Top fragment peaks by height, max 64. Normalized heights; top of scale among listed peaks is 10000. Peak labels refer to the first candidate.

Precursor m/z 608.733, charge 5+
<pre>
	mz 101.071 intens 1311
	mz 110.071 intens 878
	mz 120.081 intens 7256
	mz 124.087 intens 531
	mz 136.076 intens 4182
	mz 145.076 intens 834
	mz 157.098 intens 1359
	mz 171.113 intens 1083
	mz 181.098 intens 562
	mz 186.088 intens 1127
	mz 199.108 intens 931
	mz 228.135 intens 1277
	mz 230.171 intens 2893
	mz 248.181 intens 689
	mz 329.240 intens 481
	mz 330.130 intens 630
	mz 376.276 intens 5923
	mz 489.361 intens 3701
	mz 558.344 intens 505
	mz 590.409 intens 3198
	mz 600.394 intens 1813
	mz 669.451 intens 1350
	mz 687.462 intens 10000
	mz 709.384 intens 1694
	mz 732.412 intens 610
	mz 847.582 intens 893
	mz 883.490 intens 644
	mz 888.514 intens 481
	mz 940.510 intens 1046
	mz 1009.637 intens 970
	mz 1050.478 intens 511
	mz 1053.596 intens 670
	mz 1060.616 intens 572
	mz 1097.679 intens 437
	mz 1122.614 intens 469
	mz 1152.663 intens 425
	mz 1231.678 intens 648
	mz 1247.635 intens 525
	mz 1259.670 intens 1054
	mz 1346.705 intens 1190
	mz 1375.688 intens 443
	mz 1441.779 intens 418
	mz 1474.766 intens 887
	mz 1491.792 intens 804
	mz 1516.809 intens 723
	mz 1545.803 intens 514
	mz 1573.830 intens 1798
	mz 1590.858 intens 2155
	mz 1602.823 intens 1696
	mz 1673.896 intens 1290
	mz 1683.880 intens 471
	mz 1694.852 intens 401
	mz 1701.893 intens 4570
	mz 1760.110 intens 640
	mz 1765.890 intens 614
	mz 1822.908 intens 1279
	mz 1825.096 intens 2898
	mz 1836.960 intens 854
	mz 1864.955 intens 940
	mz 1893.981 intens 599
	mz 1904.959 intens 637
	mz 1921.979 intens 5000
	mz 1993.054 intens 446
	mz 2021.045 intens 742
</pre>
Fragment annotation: y1 +K(+229.16) (376.276), y2 +I (489.361), y3 +T (590.409), y4 +P (687.462), b2 +VG (157.098), b3 +A (228.135), b9 (1122.614), b10 +H (1259.670), b11 +S (1346.705), b13 +LG (1516.809), b14 +G (1573.830), b15 +Q (1701.893), b16 +Y (1864.955), b17 +G (1921.979), b18 +V (2021.045), y4-H2O (669.451), b12-H2O (1441.779), b15-H2O (1683.880), b17-NH3 (1904.959), a10 (1231.678), a15 (1673.896), a16 (1836.960), a17 (1893.981), a18 (1993.054), internal AV (171.113), internal PT-H2O (181.098), internal GQ (186.088), internal PT (199.108), immonium Q (101.071), immonium H (110.071), immonium F (120.081), immonium Y (136.076), cleaved tag (230.171)
Rank 1: VGAVDADK(+229.16)HHSLGGQYGVQGFPTIK(+229.16)
Estimated confidence: confident, 99%
Elemental formula: C131[13C]8H217N35[15N]2O39 | Backbone bonds with an ion: 15 of 24 | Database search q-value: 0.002 | Organism: Homo sapiens | Measured neutral mass: 3038.629 Da | Residues the ladder does not order: V1-G2, V4-H9, L12-G13, Q19-F21

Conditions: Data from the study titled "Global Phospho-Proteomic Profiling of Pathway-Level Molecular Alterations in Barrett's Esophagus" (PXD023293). The sample was prepared from Homo sapiens. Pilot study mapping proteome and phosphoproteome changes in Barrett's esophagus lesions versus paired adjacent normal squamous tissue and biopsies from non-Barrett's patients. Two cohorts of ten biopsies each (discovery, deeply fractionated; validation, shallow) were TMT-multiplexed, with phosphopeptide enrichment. Experimental condition: material: esophageal biopsy; multiplexed: Barrett's esophagus, paired adjacent normal and non-Barrett's control biopsies. Peptides were generated by digestion with trypsin. Acquisition was done on Q Exactive HF-X. Fragments with a clear isotope pattern were recalculated as singly charged ions.